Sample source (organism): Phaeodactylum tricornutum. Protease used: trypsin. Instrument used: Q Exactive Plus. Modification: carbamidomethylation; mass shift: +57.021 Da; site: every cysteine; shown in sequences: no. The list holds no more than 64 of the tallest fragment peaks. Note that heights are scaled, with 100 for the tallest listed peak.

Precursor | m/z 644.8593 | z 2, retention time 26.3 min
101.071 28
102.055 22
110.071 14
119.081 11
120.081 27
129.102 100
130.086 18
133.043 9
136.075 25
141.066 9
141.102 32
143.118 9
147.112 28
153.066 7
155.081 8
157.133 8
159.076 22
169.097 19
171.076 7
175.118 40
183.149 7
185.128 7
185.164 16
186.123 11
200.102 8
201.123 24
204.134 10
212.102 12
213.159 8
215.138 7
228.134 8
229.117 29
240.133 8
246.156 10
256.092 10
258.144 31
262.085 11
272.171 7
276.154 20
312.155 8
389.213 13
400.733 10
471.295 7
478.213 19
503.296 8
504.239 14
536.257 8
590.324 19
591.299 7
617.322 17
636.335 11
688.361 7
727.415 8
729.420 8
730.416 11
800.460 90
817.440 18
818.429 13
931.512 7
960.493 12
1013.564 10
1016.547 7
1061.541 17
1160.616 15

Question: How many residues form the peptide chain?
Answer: It contains 12 residues.

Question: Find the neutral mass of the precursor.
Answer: 1287.704 Da, which is the difference m/z − 1.00728 multiplied by 2.

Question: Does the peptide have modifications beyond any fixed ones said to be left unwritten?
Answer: Negative.

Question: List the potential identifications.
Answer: KGTAINLISDEK
Match probability: 99%

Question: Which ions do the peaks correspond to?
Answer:
| m/z | ion |
|---|---|
| 102.055 | imm E |
| 129.102 | y1-H2O |
| 130.086 | y1-NH3 |
| 147.112 | y1 |
| 169.097 | b2-NH3 |
| 186.123 | b2 |
| 258.144 | y2-H2O |
| 276.154 | y2 |
| 471.295 | b5 |
| 478.213 | y4 |
| 591.299 | y5 |
| 636.335 | precursor-NH3²⁺ |
| 818.429 | y7 |
| 931.512 | y8 |
| 1013.564 | b10 |
| 1160.616 | y11 |